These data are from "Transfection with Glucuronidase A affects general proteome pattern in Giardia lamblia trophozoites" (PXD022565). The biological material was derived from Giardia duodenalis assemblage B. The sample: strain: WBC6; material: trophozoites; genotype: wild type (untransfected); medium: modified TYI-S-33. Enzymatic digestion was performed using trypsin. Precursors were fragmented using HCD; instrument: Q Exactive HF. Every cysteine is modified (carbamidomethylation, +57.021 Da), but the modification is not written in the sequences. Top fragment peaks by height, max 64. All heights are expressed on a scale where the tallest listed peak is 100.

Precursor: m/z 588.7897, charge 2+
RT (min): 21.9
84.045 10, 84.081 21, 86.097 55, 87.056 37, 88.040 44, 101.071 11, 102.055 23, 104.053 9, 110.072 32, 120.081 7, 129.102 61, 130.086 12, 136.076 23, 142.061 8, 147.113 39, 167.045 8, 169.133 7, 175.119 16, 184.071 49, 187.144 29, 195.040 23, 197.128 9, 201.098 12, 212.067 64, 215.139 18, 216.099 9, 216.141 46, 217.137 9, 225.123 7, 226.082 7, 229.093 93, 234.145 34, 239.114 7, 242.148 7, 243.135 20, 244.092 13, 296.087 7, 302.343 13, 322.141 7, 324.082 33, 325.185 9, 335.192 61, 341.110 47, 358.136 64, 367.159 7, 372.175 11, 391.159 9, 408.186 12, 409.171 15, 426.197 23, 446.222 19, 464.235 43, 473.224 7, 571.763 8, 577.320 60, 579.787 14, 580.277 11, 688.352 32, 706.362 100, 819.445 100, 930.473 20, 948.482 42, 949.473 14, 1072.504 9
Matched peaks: y1 (147.113), y2 (234.145), y3 (335.192), y4 (464.235), y5 (577.320), y6 (706.362), y7 (819.445), y8 (948.482), b2 (229.093), b3 (358.136), y1-H2O (129.102), y1-NH3 (130.086), y4-H2O (446.222), y6-H2O (688.352), y8-H2O (930.473), b2-NH3 (212.067), b3-NH3 (341.110), a1 (87.056), a2 (201.098), parent-H2O²⁺ (579.787), parent-NH3²⁺ (580.277), internal-EL-CO (215.139), internal-NE-CO (216.099), internal-EL-H2O (225.123), internal-NE-H2O (226.082), internal-EL (243.135), internal-NE (244.092), internal-ELE (372.175), internal-EIET (473.224), immonium E-H2O (84.045), immonium K-NH3 (84.081), immonium L/I (86.097), immonium E (102.055)
Sequences that fit:
1) NNELEIETSK: 99%
PTMs: none | Elemental formula: C48H81N13O21 | Intensity explained: 70% | Bonds covered: 8 of 9 | Protein match: Protein 21.1 (QR46_0672, A0A132NZ59) | Residues: 478-487 | Observed mass: 1175.565 Da